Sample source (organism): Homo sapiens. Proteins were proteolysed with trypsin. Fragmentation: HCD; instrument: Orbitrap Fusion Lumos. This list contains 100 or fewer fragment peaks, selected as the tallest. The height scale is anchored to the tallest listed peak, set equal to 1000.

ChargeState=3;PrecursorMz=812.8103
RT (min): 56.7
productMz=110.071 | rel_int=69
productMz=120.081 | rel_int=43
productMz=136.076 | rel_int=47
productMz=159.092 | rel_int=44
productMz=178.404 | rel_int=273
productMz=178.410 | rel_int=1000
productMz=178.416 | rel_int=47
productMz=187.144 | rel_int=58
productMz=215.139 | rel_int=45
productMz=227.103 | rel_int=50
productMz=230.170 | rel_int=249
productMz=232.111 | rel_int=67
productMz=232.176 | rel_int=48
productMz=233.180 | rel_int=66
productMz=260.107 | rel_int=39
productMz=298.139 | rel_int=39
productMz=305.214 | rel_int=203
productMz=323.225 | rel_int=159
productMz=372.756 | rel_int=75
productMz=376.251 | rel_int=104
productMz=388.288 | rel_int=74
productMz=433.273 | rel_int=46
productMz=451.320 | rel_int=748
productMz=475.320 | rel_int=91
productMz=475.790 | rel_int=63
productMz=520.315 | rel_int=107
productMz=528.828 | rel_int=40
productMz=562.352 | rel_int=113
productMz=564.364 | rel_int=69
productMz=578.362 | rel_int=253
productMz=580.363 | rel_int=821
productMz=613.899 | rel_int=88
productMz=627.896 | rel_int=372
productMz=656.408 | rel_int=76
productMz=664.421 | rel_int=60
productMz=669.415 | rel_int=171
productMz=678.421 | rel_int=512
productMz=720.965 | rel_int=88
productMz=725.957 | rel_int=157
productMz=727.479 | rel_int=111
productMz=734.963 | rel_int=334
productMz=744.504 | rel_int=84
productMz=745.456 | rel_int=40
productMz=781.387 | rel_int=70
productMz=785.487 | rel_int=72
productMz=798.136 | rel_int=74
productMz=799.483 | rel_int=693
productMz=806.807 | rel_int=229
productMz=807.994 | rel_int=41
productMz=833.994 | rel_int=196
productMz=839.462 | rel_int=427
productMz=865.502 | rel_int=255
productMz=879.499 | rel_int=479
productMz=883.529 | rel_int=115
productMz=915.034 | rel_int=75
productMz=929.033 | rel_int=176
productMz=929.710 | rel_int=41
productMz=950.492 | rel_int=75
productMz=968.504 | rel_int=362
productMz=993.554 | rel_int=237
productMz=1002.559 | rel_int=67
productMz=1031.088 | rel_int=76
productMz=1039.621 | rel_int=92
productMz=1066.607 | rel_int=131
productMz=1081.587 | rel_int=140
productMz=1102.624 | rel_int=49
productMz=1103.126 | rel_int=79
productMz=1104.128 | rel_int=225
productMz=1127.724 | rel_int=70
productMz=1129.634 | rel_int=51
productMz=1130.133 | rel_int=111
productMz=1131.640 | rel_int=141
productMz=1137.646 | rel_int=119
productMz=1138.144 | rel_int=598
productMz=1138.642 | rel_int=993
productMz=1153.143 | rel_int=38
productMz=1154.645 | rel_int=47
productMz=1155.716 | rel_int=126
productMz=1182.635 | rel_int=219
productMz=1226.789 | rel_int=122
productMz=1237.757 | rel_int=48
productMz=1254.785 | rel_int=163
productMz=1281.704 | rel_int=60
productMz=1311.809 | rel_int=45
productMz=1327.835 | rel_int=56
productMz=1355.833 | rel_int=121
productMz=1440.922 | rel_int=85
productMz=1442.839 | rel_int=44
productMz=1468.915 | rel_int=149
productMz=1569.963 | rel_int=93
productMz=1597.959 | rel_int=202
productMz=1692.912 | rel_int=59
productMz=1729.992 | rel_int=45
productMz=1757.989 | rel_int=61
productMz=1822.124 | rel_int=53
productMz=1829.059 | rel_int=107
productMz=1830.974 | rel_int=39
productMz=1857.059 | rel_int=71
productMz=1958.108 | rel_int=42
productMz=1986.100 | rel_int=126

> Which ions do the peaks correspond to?
451.320 y1, 580.363 y2, 839.462 y4, 968.504 y5, 1081.587 y6, 1182.635 y7, 1281.704 y8, 1692.912 y13, 1031.088 y16++, 376.251 b1, 475.320 b2, 744.504 b4, 372.756 b4++, 528.828 b8++, 1155.716 b9, 578.362 b9++, 1254.785 b10, 627.896 b10++, 1355.833 b11, 678.421 b11++, 1468.915 b12, 734.963 b12++, 1597.959 b13, 799.483 b13++, 1757.989 b14, 879.499 b14++, 1857.059 b15, 929.033 b15++, 1986.100 b16, 993.554 b16++, 562.352 y2-H2O, 950.492 y5-H2O, 727.479 b4-NH3, 1039.621 b8-NH3, 520.315 b8-NH3++, 1237.757 b10-NH3, 669.415 b11-H2O++, 725.957 b12-H2O++, 1127.724 a9, 1226.789 a10, 1327.835 a11, 1440.922 a12, 1569.963 a13, 1729.992 a14, 1829.059 a15, 1958.108 a16, 806.807 p-H2O+++, 187.144 TL-CO internal, 215.139 TL internal, 232.111 C(+57.02)V-CO internal, 260.107 C(+57.02)V internal, 305.214 intact tag

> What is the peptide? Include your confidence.
* (+304.21)-AVLRPSGAVVTLEC(+57.02)VEK(+304.21) [0.99]

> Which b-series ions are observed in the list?
b1, b2, b4, b8, b9, b10, b11, b12, b13, b14, b15 and b16.

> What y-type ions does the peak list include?
y1, y2, y4, y5, y6, y7, y8, y13 and y16.

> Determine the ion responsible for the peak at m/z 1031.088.
That peak, m/z 1031.088, is y16++: the last 16 residues (VLRPSGAVVTLECVEK), charge 2+.

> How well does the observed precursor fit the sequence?
Calculation gives m/z 812.8095, hence an error of +1.0 ppm.